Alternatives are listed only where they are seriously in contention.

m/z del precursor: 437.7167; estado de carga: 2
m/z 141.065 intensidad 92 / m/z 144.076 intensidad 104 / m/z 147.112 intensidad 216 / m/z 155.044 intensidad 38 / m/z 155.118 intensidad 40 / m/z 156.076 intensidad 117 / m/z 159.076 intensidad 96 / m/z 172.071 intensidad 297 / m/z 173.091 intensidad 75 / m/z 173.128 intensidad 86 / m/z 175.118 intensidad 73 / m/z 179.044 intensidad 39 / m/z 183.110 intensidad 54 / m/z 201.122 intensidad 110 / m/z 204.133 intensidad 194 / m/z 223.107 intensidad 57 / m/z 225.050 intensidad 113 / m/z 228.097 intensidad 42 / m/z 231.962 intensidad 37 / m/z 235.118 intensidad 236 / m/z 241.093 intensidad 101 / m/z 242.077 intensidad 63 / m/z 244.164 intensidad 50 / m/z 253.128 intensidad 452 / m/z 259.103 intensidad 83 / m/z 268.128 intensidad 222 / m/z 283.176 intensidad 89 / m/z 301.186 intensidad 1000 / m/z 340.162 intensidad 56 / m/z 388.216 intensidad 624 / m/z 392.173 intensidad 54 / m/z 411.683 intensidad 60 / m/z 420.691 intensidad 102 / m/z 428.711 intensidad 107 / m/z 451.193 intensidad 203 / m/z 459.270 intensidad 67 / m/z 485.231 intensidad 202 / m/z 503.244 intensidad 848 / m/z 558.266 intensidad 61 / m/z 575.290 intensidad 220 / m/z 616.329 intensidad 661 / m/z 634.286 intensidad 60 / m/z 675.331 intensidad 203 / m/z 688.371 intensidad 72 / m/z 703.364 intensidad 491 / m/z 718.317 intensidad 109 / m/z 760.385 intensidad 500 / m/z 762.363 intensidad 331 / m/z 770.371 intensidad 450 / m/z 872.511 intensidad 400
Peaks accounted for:
  144.08 a2+
  147.11 y1+
  155.04 b2-NH3+
  172.07 b2+
  173.13 int SL-CO
  183.11 int SL-H2O
  201.12 int SL
  204.13 y2+
  241.09 b3-H2O+
  242.08 b3-NH3+
  259.10 b3+
  283.18 y3-H2O+
  301.19 y3+
  388.22 y4+
  428.71 p-H2O++
  485.23 y5-H2O+
  503.24 y5+
  616.33 y6+
  703.36 y7+
  760.39 y8+
Match: NGSLDSPGK
Estimated confidence: 0.99
Modified residues: none | Formula: C35H59N11O15 | Explained intensity: 58% | Bonds covered: 8 of 8 | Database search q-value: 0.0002 | From protein: Nuclear migration protein nudC (NUDC, Q9Y266) | Residues: 134-142 | Organism: Homo sapiens

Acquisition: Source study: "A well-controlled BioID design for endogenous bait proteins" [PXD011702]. Sample origin: Homo sapiens. The sample: strain: HCT116; material: cells; treatment: doxorubicin and biotin; dose: doxorubicin 1 µM; biotin 50 µM; time: 24 h; medium: McCoy's 5A with dialyzed FBS; extract: streptavidin enrichment of biotinylated proteins. Proteolytic enzyme: trypsin. MS/MS acquired on Q Exactive. Processing: isotope clusters collapsed and converted to charge 1; other peaks left as measured.